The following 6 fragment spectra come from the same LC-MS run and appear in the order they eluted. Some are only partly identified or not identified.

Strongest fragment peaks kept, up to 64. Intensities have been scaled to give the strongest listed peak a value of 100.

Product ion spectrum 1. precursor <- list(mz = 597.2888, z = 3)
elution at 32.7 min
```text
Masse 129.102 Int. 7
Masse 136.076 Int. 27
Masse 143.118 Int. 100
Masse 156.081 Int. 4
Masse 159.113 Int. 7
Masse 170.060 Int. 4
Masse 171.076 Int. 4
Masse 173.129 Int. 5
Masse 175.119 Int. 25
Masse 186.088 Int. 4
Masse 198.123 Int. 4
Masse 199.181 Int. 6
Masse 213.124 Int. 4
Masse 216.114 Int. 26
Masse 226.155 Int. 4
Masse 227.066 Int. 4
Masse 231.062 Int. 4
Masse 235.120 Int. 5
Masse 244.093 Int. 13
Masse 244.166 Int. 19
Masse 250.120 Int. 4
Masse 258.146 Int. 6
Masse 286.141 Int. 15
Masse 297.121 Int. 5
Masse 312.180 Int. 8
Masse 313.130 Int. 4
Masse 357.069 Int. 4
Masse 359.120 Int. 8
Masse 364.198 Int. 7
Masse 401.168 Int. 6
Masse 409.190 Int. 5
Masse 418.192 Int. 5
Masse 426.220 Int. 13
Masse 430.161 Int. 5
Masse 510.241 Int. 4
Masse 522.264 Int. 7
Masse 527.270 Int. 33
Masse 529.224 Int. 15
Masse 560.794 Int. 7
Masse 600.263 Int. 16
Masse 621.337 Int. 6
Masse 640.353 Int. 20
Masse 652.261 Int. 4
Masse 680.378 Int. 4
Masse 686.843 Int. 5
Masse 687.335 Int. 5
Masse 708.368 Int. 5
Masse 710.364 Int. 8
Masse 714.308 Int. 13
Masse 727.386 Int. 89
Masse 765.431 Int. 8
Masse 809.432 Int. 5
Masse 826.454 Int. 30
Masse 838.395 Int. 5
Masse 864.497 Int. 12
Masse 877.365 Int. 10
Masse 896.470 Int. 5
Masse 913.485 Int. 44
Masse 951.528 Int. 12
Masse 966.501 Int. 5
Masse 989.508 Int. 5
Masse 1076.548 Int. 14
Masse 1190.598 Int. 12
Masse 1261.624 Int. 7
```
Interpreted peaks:
y1 +R 175.119
y2 +H 312.180
y3 +N 426.220
y4 +T 527.270
y5 +L 640.353
y6 +S 727.386
y6++ 364.198
y7 +V 826.454
y8 +S 913.485
y9 +Y 1076.548
y10 +N 1190.598
y11 +A 1261.624
b2 +[Carbamidomethyl]-LD 286.141
b3 +D 401.168
b4 +Q 529.224
b5 +A 600.263
b6 +N 714.308
b7 +Y 877.365
y3-NH3 409.190
y4-NH3 510.241
y6-NH3 710.364
y7-NH3 809.432
y8-NH3 896.470
y12-NH3++ 686.843
a1 143.118
a2 258.146
AN internal 186.088
DD internal 231.062
DQ internal 244.093
DDQ internal 359.120
DDQA internal 430.161
imm(Y) 136.076
Best candidate: [Carbamidomethyl]-LDDQANYSVSLTNHR, probability 75%; other, probability 25%

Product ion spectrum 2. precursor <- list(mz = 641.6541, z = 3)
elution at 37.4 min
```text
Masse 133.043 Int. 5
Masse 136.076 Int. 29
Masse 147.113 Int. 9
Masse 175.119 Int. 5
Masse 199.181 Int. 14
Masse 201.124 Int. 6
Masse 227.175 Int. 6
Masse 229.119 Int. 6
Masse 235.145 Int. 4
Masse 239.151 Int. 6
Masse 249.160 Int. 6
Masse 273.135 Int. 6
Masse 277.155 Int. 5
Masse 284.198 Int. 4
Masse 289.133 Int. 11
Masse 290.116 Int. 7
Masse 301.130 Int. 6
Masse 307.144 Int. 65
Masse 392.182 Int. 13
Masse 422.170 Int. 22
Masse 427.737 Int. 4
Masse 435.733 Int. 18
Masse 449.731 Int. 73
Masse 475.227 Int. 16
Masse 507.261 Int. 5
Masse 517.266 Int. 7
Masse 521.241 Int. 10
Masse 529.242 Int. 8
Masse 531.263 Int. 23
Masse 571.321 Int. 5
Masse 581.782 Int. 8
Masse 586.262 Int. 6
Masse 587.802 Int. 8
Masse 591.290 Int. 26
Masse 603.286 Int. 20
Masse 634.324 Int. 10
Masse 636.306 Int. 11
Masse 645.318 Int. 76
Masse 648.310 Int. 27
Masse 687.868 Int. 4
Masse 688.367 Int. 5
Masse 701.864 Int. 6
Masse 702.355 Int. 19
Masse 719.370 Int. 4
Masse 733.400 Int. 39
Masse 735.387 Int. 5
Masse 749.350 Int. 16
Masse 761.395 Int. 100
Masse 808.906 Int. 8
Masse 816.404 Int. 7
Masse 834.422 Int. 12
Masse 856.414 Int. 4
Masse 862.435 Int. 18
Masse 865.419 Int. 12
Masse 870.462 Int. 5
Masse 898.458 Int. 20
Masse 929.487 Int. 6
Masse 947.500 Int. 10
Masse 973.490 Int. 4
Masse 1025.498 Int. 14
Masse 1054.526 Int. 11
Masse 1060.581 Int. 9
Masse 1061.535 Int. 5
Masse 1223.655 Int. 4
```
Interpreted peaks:
y1 +K 147.113
y2 +C[Carbamidomethyl] 307.144
y3 +D 422.170
y4 +V 521.241
y5 +I 634.324
y6 +D 749.350
y7 +L 862.435
y8 +Y 1025.498
y9++ +H 581.782
b4 591.290
b5 +G 648.310
b6 +I 761.395
b7 +H 898.458
b7++ 449.731
b8++ +Y 531.263
b9++ +L 587.802
b10++ +D 645.318
b11++ +I 701.864
b13++ +VD 808.906
y2-H2O 289.133
y2-NH3 290.116
a6 733.400
a7 870.462
LD-CO internal 201.124
LD internal 229.119
YL-CO internal 249.160
HY-CO internal 273.135
YL internal 277.155
HY internal 301.130
YLD internal 392.182
HYLD internal 529.242
imm(C(cam)) 133.043
imm(Y) 136.076
Best candidate: [Carbamidomethyl]-VRYDGIHYLDIVDC[Carbamidomethyl]K, probability 35%; VRYD[Carbamidomethyl]GIHYLDIVDC[Carbamidomethyl]K, probability 15%; other, probability 50%

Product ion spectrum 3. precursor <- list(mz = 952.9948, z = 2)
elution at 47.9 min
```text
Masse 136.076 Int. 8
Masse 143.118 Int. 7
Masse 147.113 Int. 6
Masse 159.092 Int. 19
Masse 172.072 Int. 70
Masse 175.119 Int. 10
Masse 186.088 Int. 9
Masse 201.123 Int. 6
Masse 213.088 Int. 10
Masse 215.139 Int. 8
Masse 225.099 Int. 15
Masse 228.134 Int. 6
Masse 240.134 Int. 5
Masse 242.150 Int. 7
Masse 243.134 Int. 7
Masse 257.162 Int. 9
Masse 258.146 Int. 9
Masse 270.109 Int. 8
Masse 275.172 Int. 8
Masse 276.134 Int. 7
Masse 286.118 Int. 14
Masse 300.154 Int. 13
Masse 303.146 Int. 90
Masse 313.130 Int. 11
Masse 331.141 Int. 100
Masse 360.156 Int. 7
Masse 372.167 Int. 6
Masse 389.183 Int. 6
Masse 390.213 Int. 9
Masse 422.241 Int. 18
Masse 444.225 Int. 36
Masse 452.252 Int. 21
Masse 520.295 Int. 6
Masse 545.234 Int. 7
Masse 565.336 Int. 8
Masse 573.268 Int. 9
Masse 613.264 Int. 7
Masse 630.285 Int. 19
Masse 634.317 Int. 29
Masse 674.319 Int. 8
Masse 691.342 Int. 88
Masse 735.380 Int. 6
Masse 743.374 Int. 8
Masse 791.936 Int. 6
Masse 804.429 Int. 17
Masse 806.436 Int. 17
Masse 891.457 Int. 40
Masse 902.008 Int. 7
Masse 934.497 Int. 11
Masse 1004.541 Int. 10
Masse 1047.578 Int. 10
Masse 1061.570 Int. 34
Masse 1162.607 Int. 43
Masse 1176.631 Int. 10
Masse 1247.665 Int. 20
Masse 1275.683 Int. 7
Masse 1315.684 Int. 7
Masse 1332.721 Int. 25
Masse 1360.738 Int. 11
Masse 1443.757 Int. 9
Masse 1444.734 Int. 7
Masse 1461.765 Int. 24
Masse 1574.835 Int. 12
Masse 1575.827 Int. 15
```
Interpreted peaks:
y1 +K 147.113
y2 +Q 275.172
y3 +F 422.241
y5 +PD 634.317
y6 +G 691.342
y7 +I 804.429
y8 +S 891.457
y9 +L 1004.541
y10 +G 1061.570
y11 +T 1162.607
y12 +L 1275.683
y13 +G 1332.721
y14 +E 1461.765
y15 +I 1574.835
b2 +[Carbamidomethyl]-SW 331.141
b3 +I 444.225
b4 +E 573.268
b5 +G 630.285
b6 +L 743.374
y2-H2O 257.162
y2-NH3 258.146
y6-NH3 674.319
y13-NH3 1315.684
y14-H2O 1443.757
y14-NH3 1444.734
b2-H2O 313.130
a2 303.146
LS internal 201.123
PD internal 213.088
LT internal 215.139
IE internal 243.134
GPD internal 270.109
FQ internal 276.134
IEG internal 300.154
PDF internal 360.156
imm(W) 159.092
y15 isotope 1575.827
Best candidate: [Carbamidomethyl]-SWIEGLTGLSIGPDFQK, probability 70%; other, probability 30%

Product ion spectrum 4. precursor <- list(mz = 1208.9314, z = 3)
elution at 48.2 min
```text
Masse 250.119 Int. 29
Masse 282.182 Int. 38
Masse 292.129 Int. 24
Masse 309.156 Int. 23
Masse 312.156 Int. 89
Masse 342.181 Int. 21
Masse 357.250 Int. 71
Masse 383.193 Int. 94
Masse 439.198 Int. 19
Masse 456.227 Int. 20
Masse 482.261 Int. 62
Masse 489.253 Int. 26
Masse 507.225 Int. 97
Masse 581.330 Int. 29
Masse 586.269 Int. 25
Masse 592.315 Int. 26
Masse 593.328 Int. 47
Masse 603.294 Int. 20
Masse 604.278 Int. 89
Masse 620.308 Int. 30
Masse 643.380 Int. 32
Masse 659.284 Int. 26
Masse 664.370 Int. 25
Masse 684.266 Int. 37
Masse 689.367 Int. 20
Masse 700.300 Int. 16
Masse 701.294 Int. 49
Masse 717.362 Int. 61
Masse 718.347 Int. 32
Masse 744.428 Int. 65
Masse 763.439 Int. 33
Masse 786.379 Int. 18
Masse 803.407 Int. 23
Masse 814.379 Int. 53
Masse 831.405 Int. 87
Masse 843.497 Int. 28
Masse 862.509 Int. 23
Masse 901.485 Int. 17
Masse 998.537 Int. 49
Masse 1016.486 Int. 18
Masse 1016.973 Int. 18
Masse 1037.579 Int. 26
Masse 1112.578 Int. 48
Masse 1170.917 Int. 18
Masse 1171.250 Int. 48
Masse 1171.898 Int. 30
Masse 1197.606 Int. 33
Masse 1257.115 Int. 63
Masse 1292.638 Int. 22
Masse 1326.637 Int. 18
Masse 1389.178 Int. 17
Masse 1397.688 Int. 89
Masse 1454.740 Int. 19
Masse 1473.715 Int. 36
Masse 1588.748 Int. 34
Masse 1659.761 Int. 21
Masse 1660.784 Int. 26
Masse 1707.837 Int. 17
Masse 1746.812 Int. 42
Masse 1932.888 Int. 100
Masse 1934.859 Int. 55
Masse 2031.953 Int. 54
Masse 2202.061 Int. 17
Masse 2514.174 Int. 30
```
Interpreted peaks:
y3 +PIK 357.250
y6 +GTQ 643.380
y7 +T 744.428
y8 +V 843.497
y9 +H[Carbamidomethyl] 1037.579
y10 +C[Carbamidomethyl] 1197.606
y11 +E 1326.637
y12 +F 1473.715
y13 +D 1588.748
y14 +A 1659.761
y15 +S 1746.812
y17 +GE 1932.888
y18 +V 2031.953
y18++ 1016.486
y20 +AV 2202.061
y23++ +PVD 1257.115
y24++ +A 1292.638
y26++ +PL 1397.688
y32+++ 1170.917
b3 +NPP 309.156
b4 +F 456.227
b5 +F 603.294
b7 +DI 831.405
b10 +PLA 1112.578
y26-NH3++ 1389.178
b3-NH3 292.129
b4-NH3 439.198
b5-NH3 586.269
b6-NH3 701.294
b7-NH3 814.379
a7 803.407
PLA internal 282.182
PVD internal 312.156
PPF internal 342.181
APVD internal 383.193
PVDAV internal 482.261
PPFF internal 489.253
PFFD internal 507.225
PVDAVV internal 581.330
PLAPVD internal 593.328
PPFFD internal 604.278
PFFDI internal 620.308
PPFFDI internal 717.362
y32+++ isotope 1171.250
Best candidate: NPPFFDIPLAPVDAVVGESADFEC[Carbamidomethyl]H[Carbamidomethyl]VTGTQPIK, probability 90%
Modifications: carbamidomethylation on C24 and carbamidomethylation on H25; Cleavages seen: 21 of 32

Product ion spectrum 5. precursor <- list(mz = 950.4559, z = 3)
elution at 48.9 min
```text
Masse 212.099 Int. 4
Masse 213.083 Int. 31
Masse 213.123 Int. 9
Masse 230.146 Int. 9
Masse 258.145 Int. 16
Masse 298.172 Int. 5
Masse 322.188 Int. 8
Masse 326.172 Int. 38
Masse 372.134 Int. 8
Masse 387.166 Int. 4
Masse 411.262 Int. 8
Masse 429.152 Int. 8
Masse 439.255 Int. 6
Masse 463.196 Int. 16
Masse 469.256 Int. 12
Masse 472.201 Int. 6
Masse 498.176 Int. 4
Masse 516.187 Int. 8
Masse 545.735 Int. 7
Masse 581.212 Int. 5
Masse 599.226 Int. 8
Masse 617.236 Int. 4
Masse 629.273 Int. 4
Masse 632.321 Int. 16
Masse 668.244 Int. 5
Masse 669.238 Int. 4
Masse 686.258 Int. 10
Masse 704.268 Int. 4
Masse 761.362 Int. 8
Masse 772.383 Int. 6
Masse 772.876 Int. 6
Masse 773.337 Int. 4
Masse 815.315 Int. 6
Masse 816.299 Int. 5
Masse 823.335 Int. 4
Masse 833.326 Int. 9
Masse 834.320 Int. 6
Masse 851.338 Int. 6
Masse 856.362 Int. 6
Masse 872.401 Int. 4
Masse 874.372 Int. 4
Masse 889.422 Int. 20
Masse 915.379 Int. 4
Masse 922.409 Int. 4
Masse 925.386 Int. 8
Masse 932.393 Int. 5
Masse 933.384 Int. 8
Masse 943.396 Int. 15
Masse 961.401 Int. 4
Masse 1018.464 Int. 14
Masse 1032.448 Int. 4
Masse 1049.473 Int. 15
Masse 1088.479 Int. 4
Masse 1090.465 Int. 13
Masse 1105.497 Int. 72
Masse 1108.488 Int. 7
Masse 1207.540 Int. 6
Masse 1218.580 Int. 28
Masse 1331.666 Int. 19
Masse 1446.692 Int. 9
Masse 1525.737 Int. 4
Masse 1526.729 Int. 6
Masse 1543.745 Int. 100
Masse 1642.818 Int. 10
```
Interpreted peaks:
y2 +FR 322.188
y3 +F 469.256
y4 +Y 632.321
y5 +E 761.362
y6 +Q 889.422
y7 +E 1018.464
y8 +S 1105.497
y9 +I 1218.580
y10 +L 1331.666
y11 +D 1446.692
y12 +P 1543.745
y12++ 772.383
y13 +V 1642.818
b2 +[Carbamidomethyl]-VT 258.145
b5 +PNC[Carbamidomethyl] 629.273
b8 +GST 874.372
b9 +S 961.401
b11 +FV 1207.540
y6-NH3 872.401
y8-NH3 1088.479
y12-H2O 1525.737
y12-NH3 1526.729
b8-H2O 856.362
b9-H2O 943.396
b10-H2O 1090.465
PDL internal 326.172
PNC[Carbamidomethyl] internal 372.134
PNC[Carbamidomethyl]G internal 429.152
PDLI internal 439.255
PNC[Carbamidomethyl]GS internal 516.187
PNC[Carbamidomethyl]GST internal 617.236
Best candidate: [Carbamidomethyl]-VTPNC[Carbamidomethyl]GSTSFVVPDLISEQEYFFR, probability 70%; other, probability 30%

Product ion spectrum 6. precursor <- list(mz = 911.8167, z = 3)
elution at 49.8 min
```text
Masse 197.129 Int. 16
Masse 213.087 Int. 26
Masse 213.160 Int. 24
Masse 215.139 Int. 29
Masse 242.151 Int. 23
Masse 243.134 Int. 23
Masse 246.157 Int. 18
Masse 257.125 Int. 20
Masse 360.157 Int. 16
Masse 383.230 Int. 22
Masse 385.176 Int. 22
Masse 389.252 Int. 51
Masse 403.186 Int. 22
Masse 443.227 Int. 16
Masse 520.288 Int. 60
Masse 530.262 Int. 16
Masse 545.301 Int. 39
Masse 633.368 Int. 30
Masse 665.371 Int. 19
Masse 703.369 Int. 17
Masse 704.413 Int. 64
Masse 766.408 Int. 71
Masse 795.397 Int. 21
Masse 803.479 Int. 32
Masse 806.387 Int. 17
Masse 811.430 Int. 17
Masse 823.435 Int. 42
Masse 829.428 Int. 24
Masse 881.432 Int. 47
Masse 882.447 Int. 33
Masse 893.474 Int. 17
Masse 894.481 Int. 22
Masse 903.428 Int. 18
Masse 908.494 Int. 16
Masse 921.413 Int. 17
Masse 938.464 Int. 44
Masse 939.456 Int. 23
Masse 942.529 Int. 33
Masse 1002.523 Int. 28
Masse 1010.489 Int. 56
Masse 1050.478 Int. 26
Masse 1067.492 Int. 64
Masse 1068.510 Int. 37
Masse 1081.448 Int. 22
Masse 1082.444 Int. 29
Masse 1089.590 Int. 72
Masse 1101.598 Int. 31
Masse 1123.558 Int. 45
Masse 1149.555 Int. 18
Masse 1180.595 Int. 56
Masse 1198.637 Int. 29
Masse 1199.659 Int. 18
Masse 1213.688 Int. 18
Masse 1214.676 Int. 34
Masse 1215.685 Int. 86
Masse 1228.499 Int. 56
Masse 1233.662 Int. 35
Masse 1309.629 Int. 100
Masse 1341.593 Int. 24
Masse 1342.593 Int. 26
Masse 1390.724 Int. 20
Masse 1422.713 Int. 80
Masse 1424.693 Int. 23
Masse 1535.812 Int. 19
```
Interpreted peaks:
y3 +TLR 389.252
y5 +FE 665.371
y6 +T 766.408
y7 +D 881.432
y8 +E[Carbamidomethyl] 1067.492
y9 +I 1180.595
y10 +E 1309.629
y11 +I 1422.713
y12 +I 1535.812
b2 +VI 213.160
b8 829.428
b9 +I 942.529
b11 +QQ 1198.637
y8-NH3 1050.478
y13-H2O++ 823.435
b4-H2O 383.230
b8-H2O 811.430
TNNI internal 443.227
Best candidate: VISTVTNNIQQIIEIE[Carbamidomethyl]DTFETLR, probability 30%; VISTVTNNIQQIIEIED[Carbamidomethyl]TFETLR, probability 20%; VISTVTNNIQQIIE[Carbamidomethyl]IEDTFETLR, probability 20%; other, probability 30%

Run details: The biological material was derived from Sus scrofa domesticus. Experimental condition: material: decellularized heart extracellular matrix hydrogel. Digestion enzyme: trypsin. Tandem mass spectra were obtained on Q Exactive HF by means of HCD fragmentation.